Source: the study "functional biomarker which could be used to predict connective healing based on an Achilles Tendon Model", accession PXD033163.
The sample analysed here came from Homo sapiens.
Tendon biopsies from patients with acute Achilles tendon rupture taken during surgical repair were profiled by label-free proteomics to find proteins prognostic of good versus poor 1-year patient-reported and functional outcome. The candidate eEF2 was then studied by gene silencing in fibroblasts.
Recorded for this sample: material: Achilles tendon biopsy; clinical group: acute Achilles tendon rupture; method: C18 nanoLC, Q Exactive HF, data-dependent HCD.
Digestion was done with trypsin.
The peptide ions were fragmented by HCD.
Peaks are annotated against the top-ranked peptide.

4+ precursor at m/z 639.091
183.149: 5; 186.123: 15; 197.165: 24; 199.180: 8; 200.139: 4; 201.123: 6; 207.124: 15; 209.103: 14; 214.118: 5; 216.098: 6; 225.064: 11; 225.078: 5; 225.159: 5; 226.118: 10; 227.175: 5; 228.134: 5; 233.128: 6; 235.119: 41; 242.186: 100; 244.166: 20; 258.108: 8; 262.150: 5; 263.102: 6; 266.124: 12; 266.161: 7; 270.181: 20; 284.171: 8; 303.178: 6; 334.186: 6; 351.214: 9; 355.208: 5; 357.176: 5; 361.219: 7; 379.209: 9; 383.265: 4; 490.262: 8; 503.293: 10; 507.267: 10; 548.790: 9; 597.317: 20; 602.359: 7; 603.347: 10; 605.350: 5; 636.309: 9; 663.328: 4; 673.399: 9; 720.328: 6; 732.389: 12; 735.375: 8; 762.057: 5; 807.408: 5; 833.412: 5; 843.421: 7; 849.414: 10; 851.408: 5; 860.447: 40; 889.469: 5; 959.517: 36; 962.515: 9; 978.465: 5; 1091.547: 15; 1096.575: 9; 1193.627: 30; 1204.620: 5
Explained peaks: 262.15 is y2, 361.22 is y3, 490.26 is y4, 603.35 is y5, 732.39 is y6, 860.45 is y7, 959.52 is y8, 1096.58 is y9, 548.79 is y9++, 1193.63 is y10, 597.32 is y10++, 762.06 is y20+++, 270.18 is b2, 383.27 is b3, 843.42 is y7-NH3, 242.19 is a2, 186.12 is int VN-CO, 199.18 is int IL-CO, 200.14 is int NL-CO, 207.12 is int PH-CO, 209.10 is int AH, 214.12 is int VN, 227.18 is int IL, 228.13 is int NL, 235.12 is int PH, 258.11 is int QE, 266.12 is int HQ, 334.19 is int PHV, 357.18 is int QEV, 379.21 is int LGAH
Sequences that fit:
* [Carbamidomethyl]-VILGAHQEVNLEPHVQEIEVSR - 70%
Neutral mass: 2552.335 Da